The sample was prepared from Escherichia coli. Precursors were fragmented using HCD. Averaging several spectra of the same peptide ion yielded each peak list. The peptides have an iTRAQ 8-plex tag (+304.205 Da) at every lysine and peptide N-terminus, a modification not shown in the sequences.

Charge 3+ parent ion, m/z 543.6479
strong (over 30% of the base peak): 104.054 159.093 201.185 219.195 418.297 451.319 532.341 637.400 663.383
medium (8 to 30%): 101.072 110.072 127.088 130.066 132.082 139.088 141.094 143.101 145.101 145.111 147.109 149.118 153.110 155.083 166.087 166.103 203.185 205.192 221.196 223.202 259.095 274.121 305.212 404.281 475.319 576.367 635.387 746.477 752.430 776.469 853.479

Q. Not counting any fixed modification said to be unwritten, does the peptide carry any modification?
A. Yes, it has deamidation on N7.

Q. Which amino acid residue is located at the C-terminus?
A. Residue: lysine (K).

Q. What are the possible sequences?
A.
1. LGGMLTN[+0.9840]WK [very strong]

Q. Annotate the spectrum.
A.
y(1): 451.32
b(3): 532.34
b(4): 663.38
immonium W: 159.09
b(1): 418.30
immonium M: 104.05
y(2): 637.40
a(4): 635.39
cleaved tag: 305.21
b(2): 475.32
b(5): 776.47
y(3): 752.43
y(4): 853.48